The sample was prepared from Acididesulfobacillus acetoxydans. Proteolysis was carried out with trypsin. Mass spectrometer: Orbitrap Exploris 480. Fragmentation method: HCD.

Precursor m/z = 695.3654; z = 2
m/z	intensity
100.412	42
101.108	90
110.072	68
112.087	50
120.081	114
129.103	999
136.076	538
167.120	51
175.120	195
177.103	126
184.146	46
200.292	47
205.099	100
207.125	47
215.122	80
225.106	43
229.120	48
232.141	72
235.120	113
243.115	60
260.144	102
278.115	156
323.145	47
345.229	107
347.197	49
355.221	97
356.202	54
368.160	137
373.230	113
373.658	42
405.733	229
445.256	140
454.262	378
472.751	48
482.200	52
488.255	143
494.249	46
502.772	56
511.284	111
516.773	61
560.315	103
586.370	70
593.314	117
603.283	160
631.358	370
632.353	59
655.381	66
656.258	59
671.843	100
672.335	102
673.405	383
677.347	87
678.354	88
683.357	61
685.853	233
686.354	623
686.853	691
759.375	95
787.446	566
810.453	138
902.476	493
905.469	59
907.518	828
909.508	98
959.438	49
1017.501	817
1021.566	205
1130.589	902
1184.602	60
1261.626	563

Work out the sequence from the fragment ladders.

For the precursor at m/z 695.3654 in charge state 2+, the neutral mass is 1388.716 Da.

y series (read from the C-terminus; start 19.018, water plus a proton):
y1 175.120: +156.102 = R
y2 232.141: +57.021 = G
y3 345.229: +113.088 = L/I
y5 560.315: +215.086 = maybe N + T, or Q + S; order not shown
y6 631.358: +71.043 = A
y 787.446: +156.088 = maybe R, or G + V; order not shown
y 902.476: +115.030 = D
y 1017.501: +115.025 = D
y 1130.589: +113.088 = L/I
y 1261.626: +131.037 = M
Subtract the last y ion from the whole peptide (MH+): 128.10 = K

Here is the b series, read from the N-terminus and starting from a proton (1.007):
b2 260.144: +259.137 = maybe K + M; order not shown
b3 373.230: +113.086 = L/I
b4 488.255: +115.025 = D
b5 603.283: +115.028 = D
b 759.375: +156.092 = maybe R, or G + V; order not shown

Sequence with mass gaps: KMLDD[156.092 Da]A[215.086 Da]LGR. L = Leu or Ile.

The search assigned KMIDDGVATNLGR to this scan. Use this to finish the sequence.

- GV: calculated 156.090, observed 156.092
- TN: calculated 215.091, observed 215.086
Whole peptide: calculated 1388.708 Da, measured 1388.716.

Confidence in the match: firm
Explained peaks:
mz,ion
1130.589,y11
1017.501,y10
686.853,parent-NH3++
686.354,parent-H2O++
787.446,y8
1261.626,y12
902.476,y9
631.358,y6
175.120,y1
603.283,b5
488.255,b4
373.230,b3
345.229,y3
560.315,y5
260.144,b2
355.221,b3-H2O
759.375,b7
101.108,a1
232.141,y2
243.115,b2-NH3
356.202,b3-NH3
112.087,immonium R-NH3
229.120,internal ID